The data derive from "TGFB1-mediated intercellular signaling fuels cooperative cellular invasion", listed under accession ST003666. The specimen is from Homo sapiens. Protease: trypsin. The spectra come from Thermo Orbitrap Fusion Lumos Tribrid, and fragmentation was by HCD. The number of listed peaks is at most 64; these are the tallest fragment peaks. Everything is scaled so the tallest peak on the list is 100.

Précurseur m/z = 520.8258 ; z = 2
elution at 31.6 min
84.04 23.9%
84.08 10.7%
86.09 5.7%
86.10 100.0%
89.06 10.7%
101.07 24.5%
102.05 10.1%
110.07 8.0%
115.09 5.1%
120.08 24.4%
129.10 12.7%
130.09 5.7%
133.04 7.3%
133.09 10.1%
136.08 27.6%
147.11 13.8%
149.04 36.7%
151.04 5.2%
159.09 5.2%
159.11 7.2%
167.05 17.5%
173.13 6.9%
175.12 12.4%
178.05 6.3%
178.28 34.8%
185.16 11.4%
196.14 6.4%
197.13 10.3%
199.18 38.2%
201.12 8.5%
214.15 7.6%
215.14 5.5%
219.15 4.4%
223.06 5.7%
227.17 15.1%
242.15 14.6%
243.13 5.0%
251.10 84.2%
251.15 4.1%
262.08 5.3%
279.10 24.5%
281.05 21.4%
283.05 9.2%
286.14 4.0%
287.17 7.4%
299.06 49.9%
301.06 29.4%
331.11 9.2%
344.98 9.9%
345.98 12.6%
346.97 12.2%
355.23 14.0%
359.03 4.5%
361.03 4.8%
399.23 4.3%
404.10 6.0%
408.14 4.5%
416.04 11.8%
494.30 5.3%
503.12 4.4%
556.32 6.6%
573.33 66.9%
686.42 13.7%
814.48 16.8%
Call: LLQIPSTIR
How sure: 0.95
Also possible: none
Modifications: none
Calculated monoisotopic mass: 1039.6390 Da
Precursor error: -1.9 ppm
Explained intensity: 34%
Bond coverage: 4 of 8
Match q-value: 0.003
Protein: Exostosin-1 (EXT1, Q16394)
Protein positions: 386-394
Organism: Homo sapiens
Observed mass: 1039.637 Da
Order taken from the database: P5-I8
Peak identities: 84.04 (imm. Q-NH3), 86.10 (imm. L/I), 101.07 (imm. Q), 175.12 (y1), 199.18 (a2), 227.17 (b2), 286.14 (internal PST), 287.17 (y5++), 355.23 (b3), 399.23 (y7-NH3++), 573.33 (y5), 686.42 (y6), 814.48 (y7)